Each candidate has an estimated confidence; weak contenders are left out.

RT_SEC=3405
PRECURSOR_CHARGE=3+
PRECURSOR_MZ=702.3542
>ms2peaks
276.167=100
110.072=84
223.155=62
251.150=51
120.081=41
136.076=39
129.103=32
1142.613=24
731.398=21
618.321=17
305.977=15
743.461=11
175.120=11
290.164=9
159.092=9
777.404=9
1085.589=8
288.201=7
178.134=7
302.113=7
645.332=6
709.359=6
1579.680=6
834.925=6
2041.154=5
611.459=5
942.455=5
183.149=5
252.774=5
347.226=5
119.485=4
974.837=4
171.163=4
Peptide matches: {"HLWDYTFGPEKLNIDTR": "99%"}
Chemical formula: C97H141N25O28 | Calculated monoisotopic mass: 2104.0378 Da | Error: +1.4 ppm | Share of listed intensity explained: 78% | Backbone bonds with an ion: 9 of 16 | Protein match: Actin-related protein 2 (ACTR2, P61160) | Protein positions: 87-103 | Protein's organism: Homo sapiens | Precursor neutral mass: 2104.041 Da | Residues whose order the peaks leave open: H1-L2, Y5-F7, P9-K11, N13-D15
Matched peaks:
175.120,y1 +R
276.167,y2 +T
618.321,y5 +NID
731.398,y6 +L
1085.589,y9 +PEK
1142.613,y10 +G
777.404,y13²⁺ +YTF
834.925,y14²⁺ +D
251.150,b2 +HL
223.155,a2
302.113,internal WD
110.072,H immonium
120.081,F immonium
136.076,Y immonium
159.092,W immonium

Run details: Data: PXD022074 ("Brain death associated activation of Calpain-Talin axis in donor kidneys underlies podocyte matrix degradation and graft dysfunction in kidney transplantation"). Sample origin: Homo sapiens. Experimental condition: run type: fraction series; material: kidney cortex biopsy, pooled; fraction: gel slice 15. The digest was prepared with trypsin. Measured on Q Exactive HF.